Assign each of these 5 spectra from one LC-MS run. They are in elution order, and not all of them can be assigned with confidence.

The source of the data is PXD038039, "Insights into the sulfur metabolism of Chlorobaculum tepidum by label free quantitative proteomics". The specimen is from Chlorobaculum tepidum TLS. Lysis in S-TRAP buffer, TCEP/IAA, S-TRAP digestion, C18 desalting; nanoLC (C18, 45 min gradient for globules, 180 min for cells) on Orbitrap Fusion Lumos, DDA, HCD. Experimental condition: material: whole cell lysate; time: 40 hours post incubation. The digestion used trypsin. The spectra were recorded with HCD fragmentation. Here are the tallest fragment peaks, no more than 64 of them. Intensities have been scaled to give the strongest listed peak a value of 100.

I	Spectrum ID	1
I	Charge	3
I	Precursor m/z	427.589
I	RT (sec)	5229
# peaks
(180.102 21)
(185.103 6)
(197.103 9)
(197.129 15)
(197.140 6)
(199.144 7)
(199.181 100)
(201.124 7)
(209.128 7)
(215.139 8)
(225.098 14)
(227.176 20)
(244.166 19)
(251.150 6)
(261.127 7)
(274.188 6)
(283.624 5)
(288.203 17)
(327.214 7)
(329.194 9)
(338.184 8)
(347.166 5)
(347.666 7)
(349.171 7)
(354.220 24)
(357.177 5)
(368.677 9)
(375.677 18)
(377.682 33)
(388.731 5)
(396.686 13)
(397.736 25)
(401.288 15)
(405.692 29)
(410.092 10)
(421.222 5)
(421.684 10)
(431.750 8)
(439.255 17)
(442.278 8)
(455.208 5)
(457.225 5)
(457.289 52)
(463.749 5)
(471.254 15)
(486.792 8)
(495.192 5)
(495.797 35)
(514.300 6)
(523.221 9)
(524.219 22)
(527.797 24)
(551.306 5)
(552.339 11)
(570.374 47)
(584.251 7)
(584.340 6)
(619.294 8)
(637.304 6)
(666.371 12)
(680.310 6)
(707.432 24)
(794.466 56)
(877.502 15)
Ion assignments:
| m/z | ion |
|---|---|
| 244.166 | y2 |
| 457.289 | y4 |
| 570.374 | y5 |
| 707.432 | y6 |
| 354.220 | y6²⁺ |
| 794.466 | y7 |
| 397.736 | y7²⁺ |
| 471.254 | y8²⁺ |
| 527.797 | y9²⁺ |
| 584.340 | y10²⁺ |
| 227.176 | b2 |
| 388.731 | y7-H2O²⁺ |
| 877.502 | y8-CH4SO |
| 439.255 | y8-CH4SO²⁺ |
| 495.797 | y9-CH4SO²⁺ |
| 552.339 | y10-CH4SO²⁺ |
| 199.181 | a2 |
| 197.103 | int. SH-CO |
| 225.098 | int. SH |
| 251.150 | int. HL |
| 261.127 | int. LM[Oxidation] |
| 327.214 | int. LGR |
| 338.184 | int. SHL |
Proposed sequence: LILM[Oxidation]SHLGRPK (confidence 99%)
Cleavages seen: 8 of 10 | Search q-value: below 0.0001 | From protein: Phosphoglycerate kinase (pgk, Q8KAE1)

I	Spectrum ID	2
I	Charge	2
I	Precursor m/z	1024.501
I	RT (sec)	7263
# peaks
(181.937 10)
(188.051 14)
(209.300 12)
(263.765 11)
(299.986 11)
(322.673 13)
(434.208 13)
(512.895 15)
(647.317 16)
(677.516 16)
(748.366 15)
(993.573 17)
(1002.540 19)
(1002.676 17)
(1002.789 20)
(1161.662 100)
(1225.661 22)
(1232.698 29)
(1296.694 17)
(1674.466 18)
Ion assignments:
| m/z | ion |
|---|---|
| 647.317 | y5 |
| 748.366 | y6 |
| 1225.661 | y11 |
| 1296.694 | y12 |
| 993.573 | y9-CH4SO |
| 1161.662 | y11-CH4SO |
| 1232.698 | y12-CH4SO |
Proposed sequence: NTGGMGAYAPAPLVTPEVM[Oxidation]R (confidence 60%); else another sequence or form (confidence 40%)

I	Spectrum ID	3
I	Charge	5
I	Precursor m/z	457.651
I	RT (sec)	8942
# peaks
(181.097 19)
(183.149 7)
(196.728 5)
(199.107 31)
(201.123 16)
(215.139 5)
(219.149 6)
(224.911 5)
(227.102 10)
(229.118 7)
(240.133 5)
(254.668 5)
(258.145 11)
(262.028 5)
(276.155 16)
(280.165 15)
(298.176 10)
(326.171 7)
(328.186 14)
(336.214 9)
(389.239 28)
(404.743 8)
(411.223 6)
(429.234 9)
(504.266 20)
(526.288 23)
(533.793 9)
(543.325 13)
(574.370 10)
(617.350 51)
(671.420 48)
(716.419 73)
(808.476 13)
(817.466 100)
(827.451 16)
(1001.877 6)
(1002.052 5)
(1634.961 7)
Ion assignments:
| m/z | ion |
|---|---|
| 574.370 | y5 |
| 671.420 | y6 |
| 336.214 | y6²⁺ |
| 808.476 | y7 |
| 404.743 | y7²⁺ |
| 533.793 | y9-NH3²⁺ |
Proposed sequence: AGIPLKDMEFVQFHPTGLRK (confidence 60%); else another sequence or form (confidence 40%)

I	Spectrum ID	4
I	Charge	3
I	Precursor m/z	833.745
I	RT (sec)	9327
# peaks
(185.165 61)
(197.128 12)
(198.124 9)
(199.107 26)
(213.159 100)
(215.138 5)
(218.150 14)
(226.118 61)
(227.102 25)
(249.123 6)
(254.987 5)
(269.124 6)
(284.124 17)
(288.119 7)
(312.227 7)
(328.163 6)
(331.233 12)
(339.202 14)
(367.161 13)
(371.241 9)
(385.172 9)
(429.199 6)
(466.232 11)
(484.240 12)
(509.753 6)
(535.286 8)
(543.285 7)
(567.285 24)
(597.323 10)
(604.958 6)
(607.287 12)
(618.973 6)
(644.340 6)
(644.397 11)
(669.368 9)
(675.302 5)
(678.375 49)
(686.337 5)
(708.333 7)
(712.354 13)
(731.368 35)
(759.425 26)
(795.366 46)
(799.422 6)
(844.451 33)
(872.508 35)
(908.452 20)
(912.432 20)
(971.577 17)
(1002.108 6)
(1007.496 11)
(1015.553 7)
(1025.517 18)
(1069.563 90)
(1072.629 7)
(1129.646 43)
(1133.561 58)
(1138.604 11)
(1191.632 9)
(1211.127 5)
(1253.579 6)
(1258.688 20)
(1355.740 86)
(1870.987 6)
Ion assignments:
| m/z | ion |
|---|---|
| 607.287 | y5 |
| 708.333 | y6 |
| 795.366 | y7 |
| 908.452 | y8 |
| 1133.561 | y10 |
| 567.285 | y10²⁺ |
| 1007.496 | y18²⁺ |
| 1253.579 | b12 |
| 371.241 | y3-CH4SO |
| 543.285 | y5-CH4SO |
| 644.340 | y6-CH4SO |
| 731.368 | y7-CH4SO |
| 844.451 | y8-CH4SO |
| 509.753 | y9-H2O²⁺ |
| 1069.563 | y10-CH4SO |
| 535.286 | y10-CH4SO²⁺ |
| 269.124 | b3-H2O |
Proposed sequence: GTQAQYISEAFGIPQISTGDM[Oxidation]LR (confidence 90%)
Cleavages seen: 7 of 22 | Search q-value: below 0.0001 | From protein: Adenylate kinase (adk, Q8KD69)
Probably mixed in: VLVPEGTVIDEALLAK/2 at m/z 833.98, with b2 213.159, y2 218.150, b3 312.227, y3 331.233, y6 644.397, y7 759.425, y8 872.508, y9 971.577, y10 1072.629, y11 1129.646, y12 1258.688, y13 1355.740

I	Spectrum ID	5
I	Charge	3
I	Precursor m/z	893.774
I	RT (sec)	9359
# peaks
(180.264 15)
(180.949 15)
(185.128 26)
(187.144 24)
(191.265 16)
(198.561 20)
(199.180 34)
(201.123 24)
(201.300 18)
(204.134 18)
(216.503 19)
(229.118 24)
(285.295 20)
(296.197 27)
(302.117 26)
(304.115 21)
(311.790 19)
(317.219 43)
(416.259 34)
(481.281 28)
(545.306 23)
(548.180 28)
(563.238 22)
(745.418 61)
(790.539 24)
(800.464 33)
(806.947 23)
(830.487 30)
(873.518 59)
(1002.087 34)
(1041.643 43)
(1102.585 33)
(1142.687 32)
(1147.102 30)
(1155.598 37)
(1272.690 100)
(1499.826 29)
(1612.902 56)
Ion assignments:
| m/z | ion |
|---|---|
| 416.259 | y4 |
| 545.306 | y5 |
| 745.418 | y7 |
| 873.518 | y8 |
| 1102.585 | y10 |
| 1272.690 | y12 |
| 1499.826 | y14 |
| 1612.902 | y15 |
| 806.947 | y15²⁺ |
| 1147.102 | y21²⁺ |
| 302.117 | int. PGM[Oxidation] |
Proposed sequence: ASMPGM[Oxidation]M[Oxidation]DTILNLGLNDKTVEGLAR (confidence 55%); else ASM[Oxidation]PGM[Oxidation]MDTILNLGLNDKTVEGLAR (confidence 20%); else ASM[Oxidation]PGMM[Oxidation]DTILNLGLNDKTVEGLAR (confidence 15%)
The site of the modification is ambiguous.
From protein: Pyruvate, phosphate dikinase (ppd, Q8KBV0)